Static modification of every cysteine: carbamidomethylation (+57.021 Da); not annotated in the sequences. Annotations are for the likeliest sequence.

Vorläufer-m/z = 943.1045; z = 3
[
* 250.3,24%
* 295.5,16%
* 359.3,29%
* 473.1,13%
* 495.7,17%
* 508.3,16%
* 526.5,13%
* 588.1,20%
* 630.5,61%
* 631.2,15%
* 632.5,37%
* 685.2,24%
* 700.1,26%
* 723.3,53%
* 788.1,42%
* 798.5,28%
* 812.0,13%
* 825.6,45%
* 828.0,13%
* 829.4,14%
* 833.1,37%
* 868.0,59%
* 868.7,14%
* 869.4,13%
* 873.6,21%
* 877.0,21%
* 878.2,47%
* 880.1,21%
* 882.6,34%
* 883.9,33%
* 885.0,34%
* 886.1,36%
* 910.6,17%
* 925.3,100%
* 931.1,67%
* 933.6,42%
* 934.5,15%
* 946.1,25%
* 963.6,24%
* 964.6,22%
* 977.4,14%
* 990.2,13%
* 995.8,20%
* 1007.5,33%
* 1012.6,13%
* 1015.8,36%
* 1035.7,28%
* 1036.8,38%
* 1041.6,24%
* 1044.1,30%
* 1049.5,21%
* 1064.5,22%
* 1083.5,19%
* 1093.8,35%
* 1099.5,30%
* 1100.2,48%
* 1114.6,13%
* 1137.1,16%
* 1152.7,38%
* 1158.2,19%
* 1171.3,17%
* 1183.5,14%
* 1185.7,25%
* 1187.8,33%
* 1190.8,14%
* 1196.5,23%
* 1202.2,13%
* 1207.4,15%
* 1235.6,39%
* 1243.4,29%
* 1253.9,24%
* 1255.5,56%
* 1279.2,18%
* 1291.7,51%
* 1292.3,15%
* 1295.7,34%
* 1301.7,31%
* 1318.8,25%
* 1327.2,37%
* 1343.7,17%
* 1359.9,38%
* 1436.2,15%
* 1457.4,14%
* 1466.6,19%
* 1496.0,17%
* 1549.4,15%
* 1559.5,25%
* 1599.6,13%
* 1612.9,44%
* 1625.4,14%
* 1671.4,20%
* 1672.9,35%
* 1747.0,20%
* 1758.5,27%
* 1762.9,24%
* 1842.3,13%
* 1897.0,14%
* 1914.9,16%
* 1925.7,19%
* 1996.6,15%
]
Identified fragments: 359.3 y(3); 630.5 y(6); 632.5 y(13)(2+); 812.0 y(20)-H3PO4(2+); 873.6 b(22)-H2O(2+); 878.2 b(9); 882.6 b(22)(2+); 910.6 precursor-H3PO4(3+); 1007.5 y(9); 1064.5 y(10); 1093.8 b(27)-H3PO4(2+); 1099.5 b(26)(2+); 1152.7 y(27)-H3PO4(2+); 1291.7 b(30)(2+); 1327.2 b(31)(2+); 1466.6 b(19)-H3PO4
Likeliest peptide: GAALLS[Phospho]EVGGGDSGGGAGAAGAGS[Phospho]PISLALAR - moderate; or GAALLSEVGGGDS[Phospho]GGGAGAAGAGS[Phospho]PISLALAR - very weak

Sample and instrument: Phosphopeptide-enriched digests of Chlamydomonas cells analysed by LC-MS/MS on an LTQ Orbitrap. Conditions of this sample: organism: Chlamydomonas reinhardtii; material: cells; genotype: wild type; medium: photoautotrophic, nitrogen-deficient, air with 5% CO2. Protease: trypsin. Mass spectrometer: LTQ Orbitrap. The fragment scans are low resolution (about ±0.5 m/z).